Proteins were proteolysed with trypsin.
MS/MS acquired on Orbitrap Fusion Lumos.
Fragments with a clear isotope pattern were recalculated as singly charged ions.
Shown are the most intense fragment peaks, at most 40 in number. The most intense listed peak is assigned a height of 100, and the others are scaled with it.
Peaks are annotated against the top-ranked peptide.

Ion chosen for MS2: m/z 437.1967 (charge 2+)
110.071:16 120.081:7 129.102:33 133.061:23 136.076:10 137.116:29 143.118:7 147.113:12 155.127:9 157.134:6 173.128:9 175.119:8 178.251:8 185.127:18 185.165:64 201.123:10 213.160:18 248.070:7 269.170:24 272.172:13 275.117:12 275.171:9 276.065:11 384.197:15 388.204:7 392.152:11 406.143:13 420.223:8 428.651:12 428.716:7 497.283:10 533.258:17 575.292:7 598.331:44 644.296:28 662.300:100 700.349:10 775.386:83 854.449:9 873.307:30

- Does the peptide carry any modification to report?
  Yes, modified as follows: carbamidomethylation on C2 and a heavy SILAC label on K7.

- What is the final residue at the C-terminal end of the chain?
  K = lysine.

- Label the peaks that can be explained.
  155.127	y1 +K[+8.0142]
269.170	y2 +N
384.197	y3 +D
497.283	y4 +L
598.331	y5 +T
276.065	b2 +DC[+57.0215]
137.116	y1-H2O
248.070	a2

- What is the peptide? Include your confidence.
  * DC[+57.0215]TLDNK[+8.0142] (prob. 99%)

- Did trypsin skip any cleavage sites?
  No, none.

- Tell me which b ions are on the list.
  b2.

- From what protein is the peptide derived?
  Protein-tyrosine kinase 2-beta (PTK2B, Q14289), residues 462 to 468.

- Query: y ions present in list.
  y1, y2, y3, y4 and y5.